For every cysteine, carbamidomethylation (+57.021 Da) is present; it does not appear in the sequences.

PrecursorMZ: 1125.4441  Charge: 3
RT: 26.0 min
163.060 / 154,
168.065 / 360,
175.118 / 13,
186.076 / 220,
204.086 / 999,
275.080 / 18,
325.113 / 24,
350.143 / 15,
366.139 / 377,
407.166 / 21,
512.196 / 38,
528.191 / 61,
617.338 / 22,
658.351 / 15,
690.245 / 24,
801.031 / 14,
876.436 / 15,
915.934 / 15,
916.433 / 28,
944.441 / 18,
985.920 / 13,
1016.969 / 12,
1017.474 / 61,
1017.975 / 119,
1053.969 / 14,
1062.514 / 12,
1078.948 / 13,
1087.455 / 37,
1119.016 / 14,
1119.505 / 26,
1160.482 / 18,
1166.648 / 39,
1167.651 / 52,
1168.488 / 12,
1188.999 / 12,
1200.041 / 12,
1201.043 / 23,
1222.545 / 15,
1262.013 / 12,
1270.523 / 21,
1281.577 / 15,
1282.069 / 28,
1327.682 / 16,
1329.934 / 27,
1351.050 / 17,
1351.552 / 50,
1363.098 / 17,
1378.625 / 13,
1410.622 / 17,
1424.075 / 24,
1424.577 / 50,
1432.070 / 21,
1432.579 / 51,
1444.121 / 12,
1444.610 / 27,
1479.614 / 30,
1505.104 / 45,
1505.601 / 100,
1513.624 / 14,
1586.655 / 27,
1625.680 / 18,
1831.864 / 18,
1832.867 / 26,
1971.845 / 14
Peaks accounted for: none
Sequence: unassigned

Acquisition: Cleaved with trypsin. Fragmentation technique: HCD.